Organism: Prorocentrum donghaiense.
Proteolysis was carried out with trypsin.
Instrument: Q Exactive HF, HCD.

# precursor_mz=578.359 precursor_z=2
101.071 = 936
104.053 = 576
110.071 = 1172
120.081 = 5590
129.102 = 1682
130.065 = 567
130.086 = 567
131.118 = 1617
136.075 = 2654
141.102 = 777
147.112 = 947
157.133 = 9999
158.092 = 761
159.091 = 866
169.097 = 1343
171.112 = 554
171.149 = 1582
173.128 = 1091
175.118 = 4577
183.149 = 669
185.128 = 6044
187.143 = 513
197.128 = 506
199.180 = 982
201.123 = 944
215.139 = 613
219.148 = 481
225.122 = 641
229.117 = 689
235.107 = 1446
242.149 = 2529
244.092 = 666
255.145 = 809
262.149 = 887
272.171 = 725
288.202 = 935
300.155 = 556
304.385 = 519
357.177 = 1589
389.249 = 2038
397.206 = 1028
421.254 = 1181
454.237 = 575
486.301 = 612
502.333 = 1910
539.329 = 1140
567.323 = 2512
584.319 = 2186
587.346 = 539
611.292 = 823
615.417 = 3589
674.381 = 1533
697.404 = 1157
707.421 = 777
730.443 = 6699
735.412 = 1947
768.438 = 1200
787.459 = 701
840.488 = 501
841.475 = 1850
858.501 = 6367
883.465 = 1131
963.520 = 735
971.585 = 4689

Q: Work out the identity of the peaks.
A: 101.071 = immonium Q, 157.133 = a2, 158.092 = y1-17, 175.118 = y1, 185.128 = b2, 187.143 = int. LT-28, 197.128 = int. LT-18, 201.123 = int. DL-28, 215.139 = int. LT, 229.117 = int. DL, 242.149 = int. IQ, 244.092 = int. QD, 288.202 = y2, 357.177 = int. IQD, 389.249 = y3, 486.301 = y8(2+), 502.333 = y4, 615.417 = y5, 730.443 = y6, 840.488 = y7-18, 841.475 = y7-17, 858.501 = y7, 971.585 = y8

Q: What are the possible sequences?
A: AIIQDLLTIR, 99%

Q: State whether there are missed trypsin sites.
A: Missed cleavages: none.

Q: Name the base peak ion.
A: That peak, m/z 157.133, is a2: the first 2 residues (AI), charge 1+, minus CO.

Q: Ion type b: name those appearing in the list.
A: b2.

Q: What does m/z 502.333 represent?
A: m/z 502.333 corresponds to y4, i.e. the last 4 residues (LTIR), charge 1+.